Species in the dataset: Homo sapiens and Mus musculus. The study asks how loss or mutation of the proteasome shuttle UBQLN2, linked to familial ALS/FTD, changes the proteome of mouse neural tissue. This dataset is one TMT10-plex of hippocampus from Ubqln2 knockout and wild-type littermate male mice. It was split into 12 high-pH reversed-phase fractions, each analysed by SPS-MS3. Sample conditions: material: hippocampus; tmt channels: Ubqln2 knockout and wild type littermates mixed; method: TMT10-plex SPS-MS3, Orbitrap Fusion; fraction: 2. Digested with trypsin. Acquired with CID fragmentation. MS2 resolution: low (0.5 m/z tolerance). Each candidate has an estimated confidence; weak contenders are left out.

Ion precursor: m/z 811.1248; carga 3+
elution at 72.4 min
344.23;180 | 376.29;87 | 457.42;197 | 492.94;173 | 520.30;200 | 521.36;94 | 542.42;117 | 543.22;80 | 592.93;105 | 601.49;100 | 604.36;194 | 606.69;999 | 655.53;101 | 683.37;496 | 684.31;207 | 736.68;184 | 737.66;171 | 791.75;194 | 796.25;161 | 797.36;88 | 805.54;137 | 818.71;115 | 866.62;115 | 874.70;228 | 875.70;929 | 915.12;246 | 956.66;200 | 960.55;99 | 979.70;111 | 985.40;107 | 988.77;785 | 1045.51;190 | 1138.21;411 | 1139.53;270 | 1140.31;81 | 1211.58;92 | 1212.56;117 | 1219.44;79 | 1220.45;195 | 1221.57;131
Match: (+229.16)-DK(+229.16)PAN(+0.98)VQPYYLYGSK(+229.16) - 50%; else (+229.16)-DK(+229.16)PANVQ(+0.98)PYYLYGSK(+229.16) - 40%
Neutral mass: 2430.353 Da
Fragment matches for the first candidate: y1 (376.29), y3 (520.30), y3 13C (521.36), y8-H2O++ (601.49), b7++ (606.69), b8++ (655.53), y4 (683.37), y4 13C (684.31), b9++ (736.68), y5 (796.25), y5 13C (797.36), b10++ (818.71), b12++ (956.66), b5 or b13++ (985.40), b7 (1212.56), y8 (1219.44)